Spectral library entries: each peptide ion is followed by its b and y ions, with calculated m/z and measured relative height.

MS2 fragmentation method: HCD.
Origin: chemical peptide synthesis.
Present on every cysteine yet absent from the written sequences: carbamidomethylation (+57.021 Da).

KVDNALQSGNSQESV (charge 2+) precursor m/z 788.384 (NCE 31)
118.086 (190) [y1] 205.118 (539) [y2] 228.171 (50) [b2] 334.161 (140) [y3]
343.198 (90) [b3] 457.241 (70) [b4] 462.219 (60) [y4] 514.262 (60) [b10(2+)]
528.278 (260) [b5] 549.251 (140) [y5] 557.778 (250) [b11(2+)] 621.807 (70) [b12(2+)]
641.362 (999) [b6] 686.329 (240) [b13(2+)] 729.845 (40) [b14(2+)] 769.420 (629) [b7]
807.348 (150) [y8] 856.452 (240) [b8] 913.474 (120) [b9] 935.406 (100) [y9]
1027.517 (270) [b10] 1114.549 (210) [b11] 1242.607 (180) [b12] 1371.650 (120) [b13]

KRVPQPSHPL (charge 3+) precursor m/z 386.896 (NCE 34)
132.102 (20) [y1] 229.155 (999) [y2] 241.166 (310) [b4(2+)] 275.653 (110) [y5(2+)]
285.203 (40) [b2] 305.195 (30) [b5(2+)] 353.722 (30) [b6(2+)] 366.214 (110) [y3]
384.272 (40) [b3] 397.238 (40) [b7(2+)] 453.246 (50) [y4] 465.767 (250) [b8(2+)]
481.325 (110) [b4] 550.298 (420) [y5] 609.383 (100) [b5] 793.468 (80) [b7]

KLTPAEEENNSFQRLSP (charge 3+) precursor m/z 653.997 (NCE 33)
116.071 (999) [y1] 203.103 (270) [y2] 242.186 (190) [b2] 256.166 (40) [b5(2+)]
343.234 (300) [b3] 472.288 (120) [y4] 511.324 (80) [b5] 600.346 (260) [y5]
640.366 (140) [b6] 747.415 (270) [y6] 769.409 (130) [b7] 822.902 (60) [b14(2+)]
834.447 (180) [y7] 879.444 (40) [b15(2+)] 898.452 (90) [b8] 922.961 (90) [b16(2+)]
948.490 (90) [y8] 1012.495 (70) [b9] 1062.533 (60) [y9]

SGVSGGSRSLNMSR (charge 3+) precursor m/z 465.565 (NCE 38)
145.061 (130) [b2] 175.119 (210) [y1] 244.129 (70) [b3] 262.151 (30) [y2]
331.161 (10) [b4] 393.191 (30) [y3] 475.745 (10) [y8(2+)] 504.256 (70) [y9(2+)]
507.234 (70) [y4] 532.767 (290) [y10(2+)] 567.272 (100) [b12(2+)] 576.283 (999) [y11(2+)]
620.318 (50) [y5] 625.817 (90) [y12(2+)] 654.328 (100) [y13(2+)] 707.350 (130) [y6]

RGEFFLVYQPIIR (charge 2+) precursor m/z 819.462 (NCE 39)
175.119 (380) [y1] 288.203 (170) [y2] 343.172 (450) [b3] 375.700 (130) [b6(2+)]
498.340 (270) [y4] 637.309 (480) [b5] 750.393 (819) [b6] 789.462 (470) [y6]
849.462 (999) [b7] 888.530 (509) [y7] 1001.614 (400) [y8] 1012.525 (629) [b8]
1140.584 (749) [b9] 1148.683 (330) [y9] 1295.751 (290) [y10] 1350.720 (180) [b11]
1481.815 (320) [y12]

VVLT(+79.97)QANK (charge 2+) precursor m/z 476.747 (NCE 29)
147.113 (60) [y1] 199.144 (430) [b2] 261.156 (90) [y2] 312.228 (20) [b3]
332.193 (80) [y3] 377.678 (40) [y6(2+)] 427.213 (999) [y7(2+)] 460.251 (70) [y4]
493.242 (10) [b4] 641.265 (60) [y5] 692.338 (10) [b6] 754.349 (230) [y6]
853.418 (110) [y7]

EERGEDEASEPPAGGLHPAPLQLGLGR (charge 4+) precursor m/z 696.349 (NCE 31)
175.119 (60) [y1] 232.140 (20) [y2] 402.246 (70) [y4] 423.167 (50) [b7(2+)]
427.266 (160) [y8(2+)] 458.686 (20) [b8(2+)] 462.785 (10) [y9(2+)] 502.202 (20) [b9(2+)]
511.311 (80) [y10(2+)] 515.330 (70) [y5] 518.635 (90) [y16(3+)] 550.986 (380) [y17(3+)]
579.841 (20) [y11(2+)] 643.389 (60) [y6] 693.404 (80) [y14(2+)] 716.285 (180) [b6]
728.923 (70) [y15(2+)] 756.473 (20) [y7] 777.449 (579) [y16(2+)] 825.976 (999) [y17(2+)]
845.327 (210) [b7] 853.525 (370) [y8] 916.364 (190) [b8] 924.562 (40) [y9]
934.013 (40) [y19(2+)] 1003.396 (130) [b9] 1021.615 (470) [y10] 1132.439 (400) [b10]
1158.674 (50) [y11]

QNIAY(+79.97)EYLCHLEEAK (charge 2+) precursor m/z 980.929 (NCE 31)
147.113 (270) [y1] 218.150 (310) [y2] 243.109 (599) [b2] 356.193 (519) [b3]
476.235 (300) [y4] 589.319 (270) [y5] 726.378 (699) [y6] 803.336 (529) [y12(2+)]
886.409 (999) [y7] 999.493 (599) [y8] 1162.556 (869) [y9] 1291.599 (719) [y10]
1534.628 (260) [y11] 1605.666 (280) [y12]

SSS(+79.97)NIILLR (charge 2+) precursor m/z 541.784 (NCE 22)
175.071 (160) [b2] 175.119 (240) [y1] 288.203 (300) [y2] 342.070 (40) [b3]
401.287 (679) [y3] 454.752 (20) [y7(2+)] 456.113 (70) [b4] 498.268 (40) [y8(2+)]
514.371 (999) [y4] 569.197 (280) [b5] 627.455 (170) [y5] 682.281 (90) [b6]
741.498 (130) [y6] 795.365 (70) [b7] 908.497 (210) [y7]